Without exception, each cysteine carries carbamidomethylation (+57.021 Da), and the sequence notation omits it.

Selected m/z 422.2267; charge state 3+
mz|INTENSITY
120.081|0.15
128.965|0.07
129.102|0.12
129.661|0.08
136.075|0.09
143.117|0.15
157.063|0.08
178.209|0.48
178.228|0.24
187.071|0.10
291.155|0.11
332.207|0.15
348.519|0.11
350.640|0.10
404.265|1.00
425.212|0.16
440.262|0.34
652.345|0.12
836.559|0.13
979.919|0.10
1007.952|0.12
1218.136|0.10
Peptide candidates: {"DALAK(+114.04)NLYSR": "likely", "DALAK(+114.04)NIYSR": "unlikely"}
Marked peaks, assuming the first:
425.212 y3
652.345 y5
187.071 b2
136.075 Imm-Y

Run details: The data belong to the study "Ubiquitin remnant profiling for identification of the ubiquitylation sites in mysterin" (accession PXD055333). Taxonomy: Homo sapiens. Conditions of this sample: strain: HEK293T; material: cells; genotype: mysterin ATPase mutant (K2426A/K2775A) overexpression; extract: K-ε-GG ubiquitin remnant peptide enrichment. The enzyme used for digestion was trypsin. Instrument used: Orbitrap Fusion Lumos. Fragmentation used: HCD.